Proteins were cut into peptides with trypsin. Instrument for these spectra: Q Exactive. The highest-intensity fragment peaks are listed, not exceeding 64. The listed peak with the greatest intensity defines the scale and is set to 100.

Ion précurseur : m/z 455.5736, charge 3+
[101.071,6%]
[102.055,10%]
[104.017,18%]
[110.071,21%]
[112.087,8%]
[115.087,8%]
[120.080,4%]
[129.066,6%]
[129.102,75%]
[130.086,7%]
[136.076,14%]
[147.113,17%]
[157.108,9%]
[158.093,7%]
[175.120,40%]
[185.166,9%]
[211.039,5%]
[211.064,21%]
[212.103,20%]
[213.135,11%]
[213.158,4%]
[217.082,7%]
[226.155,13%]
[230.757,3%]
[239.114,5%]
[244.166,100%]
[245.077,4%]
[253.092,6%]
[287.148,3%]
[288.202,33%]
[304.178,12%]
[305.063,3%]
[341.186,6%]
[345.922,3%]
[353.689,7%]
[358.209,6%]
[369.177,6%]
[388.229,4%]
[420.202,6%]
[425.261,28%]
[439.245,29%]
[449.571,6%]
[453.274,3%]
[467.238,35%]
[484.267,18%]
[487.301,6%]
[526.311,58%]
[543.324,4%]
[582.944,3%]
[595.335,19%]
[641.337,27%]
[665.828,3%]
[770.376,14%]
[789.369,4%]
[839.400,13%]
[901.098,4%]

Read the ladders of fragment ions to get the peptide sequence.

In neutral form, the 3+ precursor at m/z 455.5736 has a mass of 1363.699 Da.

Take water plus a proton (19.018) as the start and read the y series from the C-terminus:
y1 175.120: +156.102 = R
y2 288.202: +113.082 = L/I
y3 425.261: +137.059 = H
y4 526.311: +101.050 = T
y5 641.337: +115.026 = D
y6 770.376: +129.039 = E
Last y ion to MH+: 594.33 = a gap of unknown composition

b ladder from the N-terminus, baseline proton = 1.007:
b2 304.178: +303.171 = a gap that may be F + R (this step gives no order)
b3 467.238: +163.060 = Y
b4 595.335: +128.097 = K
b6 839.400: +244.065 = a gap that may be D + E (this step gives no order)

Reading, N- to C-terminus: [303.171 Da]YKEDTHLR (unresolved stretches are given as masses). L = Leu or Ile.

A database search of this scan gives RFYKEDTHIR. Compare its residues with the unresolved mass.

303.171 = RF (calculated 303.170)
Peptide mass: 1363.700 Da (calculated).

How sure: 99%
Assignments: 102.055 -> imm(E) | 110.071 -> imm(H) | 112.087 -> imm(R-NH3) | 120.080 -> imm(F) | 136.076 -> imm(Y) | 157.108 -> y(1)-H2O | 158.093 -> y(1)-NH3 | 175.120 -> y(1) | 213.135 -> y(3)²⁺ | 217.082 -> internal DT | 239.114 -> internal TH | 245.077 -> internal ED | 287.148 -> b(2)-NH3 | 288.202 -> y(2) | 304.178 -> b(2) | 353.689 -> b(5)-H2O²⁺ | 420.202 -> b(6)²⁺ | 425.261 -> y(3) | 439.245 -> a(3) | 449.571 -> p-H2O³⁺ | 467.238 -> b(3) | 526.311 -> y(4) | 595.335 -> b(4) | 641.337 -> y(5) | 770.376 -> y(6) | 839.400 -> b(6)